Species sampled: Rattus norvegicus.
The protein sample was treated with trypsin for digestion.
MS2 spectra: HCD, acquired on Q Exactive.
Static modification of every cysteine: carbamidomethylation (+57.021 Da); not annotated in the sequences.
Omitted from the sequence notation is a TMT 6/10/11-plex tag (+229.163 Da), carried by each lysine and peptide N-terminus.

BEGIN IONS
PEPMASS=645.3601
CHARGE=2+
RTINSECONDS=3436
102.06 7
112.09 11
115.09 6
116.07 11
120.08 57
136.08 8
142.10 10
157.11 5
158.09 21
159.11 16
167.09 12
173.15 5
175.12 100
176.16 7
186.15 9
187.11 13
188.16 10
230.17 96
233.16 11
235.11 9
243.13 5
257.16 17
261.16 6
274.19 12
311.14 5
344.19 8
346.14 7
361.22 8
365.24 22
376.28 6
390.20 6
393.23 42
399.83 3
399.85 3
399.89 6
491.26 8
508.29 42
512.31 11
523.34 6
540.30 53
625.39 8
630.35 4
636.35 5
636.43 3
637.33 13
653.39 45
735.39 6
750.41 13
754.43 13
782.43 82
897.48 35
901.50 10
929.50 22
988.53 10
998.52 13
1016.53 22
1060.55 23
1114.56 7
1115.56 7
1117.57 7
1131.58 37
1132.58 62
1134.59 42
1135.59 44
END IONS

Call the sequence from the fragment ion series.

With a charge of 2+, the precursor at m/z 645.3601 amounts to 1288.706 Da as a neutral molecule.

y ions, from the C-terminus, starting at water plus a proton (19.018):
y1 175.12: +156.10 = R
y2 274.19: +99.07 = V
y3 361.22: +87.03 = S
y4 508.29: +147.07 = F
y5 637.33: +129.04 = E
y6 750.41: +113.08 = L/I
y7 897.48: +147.07 = F
From the final y ion to the whole peptide (MH+): 392.23 = Y with the terminal +229.16

b series, N-terminal end first, starting from the mass of a proton (1.007):
b1 393.23: +392.22 = Y with the terminal +229.16
b2 540.30: +147.07 = F
b3 653.39: +113.09 = L/I
b4 782.43: +129.04 = E
b5 929.50: +147.07 = F
b6 1016.53: +87.03 = S
Subtract the last b ion from the whole peptide (MH+, less water): 255.17 = a gap that may be R + V (this step gives no order)

Spectrum assigned to YFIEFSVR (calc. 1288.702 Da). The mass differences alone cannot distinguish L from I.

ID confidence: 99%
Ion assignments:
  175.12 y1
  274.19 y2
  361.22 y3
  508.29 y4
  637.33 y5
  750.41 y6
  897.48 y7
  393.23 b1
  540.30 b2
  653.39 b3
  782.43 b4
  929.50 b5
  1016.53 b6
  157.11 y1-H2O
  158.09 y1-NH3
  257.16 y2-NH3
  344.19 y3-NH3
  491.26 y4-NH3
  998.52 b6-H2O
  365.24 a1
  512.31 a2
  625.39 a3
  754.43 a4
  901.50 a5
  988.53 a6
  636.35 prec-H2O^2+
  159.11 internal SV-CO
  187.11 internal SV
  233.16 internal FI-CO
  235.11 internal FS
  243.13 internal IE
  261.16 internal FI
  390.20 internal FIE
  102.06 imm E
  112.09 imm R-NH3
  120.08 imm F
  136.08 imm Y
  230.17 cleaved tag